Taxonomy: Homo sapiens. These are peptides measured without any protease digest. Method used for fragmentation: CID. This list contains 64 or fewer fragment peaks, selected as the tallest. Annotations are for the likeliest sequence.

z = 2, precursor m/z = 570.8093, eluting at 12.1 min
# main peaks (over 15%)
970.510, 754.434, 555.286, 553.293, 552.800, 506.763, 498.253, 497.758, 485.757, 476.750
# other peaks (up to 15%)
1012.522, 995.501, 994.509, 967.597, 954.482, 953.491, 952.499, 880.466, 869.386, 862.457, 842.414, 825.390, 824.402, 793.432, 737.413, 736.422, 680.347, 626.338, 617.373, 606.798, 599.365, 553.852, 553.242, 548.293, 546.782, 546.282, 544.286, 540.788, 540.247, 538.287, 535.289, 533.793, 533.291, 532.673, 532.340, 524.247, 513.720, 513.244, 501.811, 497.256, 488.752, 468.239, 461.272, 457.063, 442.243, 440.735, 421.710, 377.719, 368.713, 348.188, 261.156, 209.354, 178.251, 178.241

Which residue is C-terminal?
Lysine, written K.

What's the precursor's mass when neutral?
M = (m/z − 1.00728) × 2 = 1139.604 Da.

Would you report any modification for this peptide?
No, none.

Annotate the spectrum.
261.156 = y2+ | 348.188 = y3+ | 368.713 = y6-H2O++ | 377.719 = y6++ | 440.735 = b8++ | 442.243 = y7++ | 461.272 = y4+ | 476.750 = y8-H2O++ | 485.757 = y8++ | 488.752 = b9-H2O++ | 497.758 = b9++ | 524.247 = b5+ | 535.289 = y9++ | 599.365 = y5-H2O+ | 617.373 = y5+ | 680.347 = b6+ | 736.422 = y6-H2O+ | 754.434 = y6+ | 793.432 = b7+ | 862.457 = b8-H2O+ | 880.466 = b8+ | 952.499 = y8-H2O+ | 970.510 = y8+ | 994.509 = b9+

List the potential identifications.
AVSEHRLSNK
Match confidence: 99%